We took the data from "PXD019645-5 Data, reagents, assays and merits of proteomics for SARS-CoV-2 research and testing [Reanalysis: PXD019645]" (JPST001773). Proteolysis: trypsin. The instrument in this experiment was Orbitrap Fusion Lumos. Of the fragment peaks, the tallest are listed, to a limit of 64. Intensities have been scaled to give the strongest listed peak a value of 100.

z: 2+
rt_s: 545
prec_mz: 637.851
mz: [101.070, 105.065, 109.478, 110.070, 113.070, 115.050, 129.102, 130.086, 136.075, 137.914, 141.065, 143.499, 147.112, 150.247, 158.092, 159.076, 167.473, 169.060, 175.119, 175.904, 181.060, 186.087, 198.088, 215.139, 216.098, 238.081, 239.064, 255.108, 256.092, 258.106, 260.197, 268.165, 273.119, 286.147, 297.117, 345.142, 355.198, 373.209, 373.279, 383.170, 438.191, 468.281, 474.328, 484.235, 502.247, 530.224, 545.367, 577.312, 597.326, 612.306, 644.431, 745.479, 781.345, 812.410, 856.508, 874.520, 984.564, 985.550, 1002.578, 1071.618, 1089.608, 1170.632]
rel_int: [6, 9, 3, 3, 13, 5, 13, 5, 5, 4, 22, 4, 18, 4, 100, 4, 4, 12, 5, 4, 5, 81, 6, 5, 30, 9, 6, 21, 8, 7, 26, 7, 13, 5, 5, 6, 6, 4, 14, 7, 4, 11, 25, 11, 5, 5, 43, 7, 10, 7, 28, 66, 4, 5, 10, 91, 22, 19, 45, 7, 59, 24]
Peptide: NASQETVATILK (0.99)
Modified residues: none; Theoretical neutral mass: 1273.6878 Da; Bond coverage: 10 of 11; Observed mass: 1273.687 Da
Identified fragments: y(1) 147.112 | y(2) 260.197 | y(3) 373.279 | y(4) 474.328 | y(5) 545.367 | y(6) 644.431 | y(7) 745.479 | y(8) 874.520 | y(9) 1002.578 | y(10) 1089.608 | b(2) 186.087 | b(3) 273.119 | b(5) 530.224 | y(1)-18 129.102 | y(1)-17 130.086 | y(8)-18 856.508 | y(9)-18 984.564 | y(9)-17 985.550 | b(2)-17 169.060 | b(3)-18 255.108 | b(3)-17 256.092 | b(4)-18 383.170 | a(2) 158.092 | int. AS-18 141.065 | int. AS 159.076 | int. SQ-18 198.088 | int. TI 215.139 | int. SQ 216.098 | int. QE 258.106 | int. SQE 345.142 | int. TVAT 373.209 | imm. Q 101.070